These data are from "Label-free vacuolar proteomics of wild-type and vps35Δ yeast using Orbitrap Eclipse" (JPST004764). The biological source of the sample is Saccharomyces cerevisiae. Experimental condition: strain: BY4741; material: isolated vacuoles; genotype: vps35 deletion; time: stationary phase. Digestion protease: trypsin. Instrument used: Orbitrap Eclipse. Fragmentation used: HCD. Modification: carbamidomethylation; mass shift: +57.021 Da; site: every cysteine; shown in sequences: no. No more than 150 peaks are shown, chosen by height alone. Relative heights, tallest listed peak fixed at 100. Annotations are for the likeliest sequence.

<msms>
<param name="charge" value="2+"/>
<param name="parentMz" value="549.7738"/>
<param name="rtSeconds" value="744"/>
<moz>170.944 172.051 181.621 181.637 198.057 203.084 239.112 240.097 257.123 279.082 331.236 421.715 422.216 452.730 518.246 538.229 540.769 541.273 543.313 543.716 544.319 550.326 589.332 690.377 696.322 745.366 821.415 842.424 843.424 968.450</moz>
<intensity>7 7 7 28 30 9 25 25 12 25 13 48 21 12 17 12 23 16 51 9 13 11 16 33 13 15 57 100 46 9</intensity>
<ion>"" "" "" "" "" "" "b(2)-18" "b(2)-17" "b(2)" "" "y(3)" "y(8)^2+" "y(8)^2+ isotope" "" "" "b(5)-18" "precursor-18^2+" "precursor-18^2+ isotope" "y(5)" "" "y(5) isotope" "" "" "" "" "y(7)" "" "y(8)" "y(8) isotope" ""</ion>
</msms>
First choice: QQPSDPDALK
Chance of being right: 0.90
Competing matches: none
Modified residues: none | Cleavages seen: 4 of 9 | Protein match: Deadenylation-dependent mRNA-decapping factor PAT1 (PAT1, P25644) | Location: 413-422 | Taxon: Saccharomyces cerevisiae
Likely interfering peptide: MM(ox)MTSGQAVK, charge 2, m/z 550.25; its peaks: 279.082 [b(2)], 589.332 [y(6)], 690.377 [y(7)], 821.415 [y(8)], 968.450 [y(9)]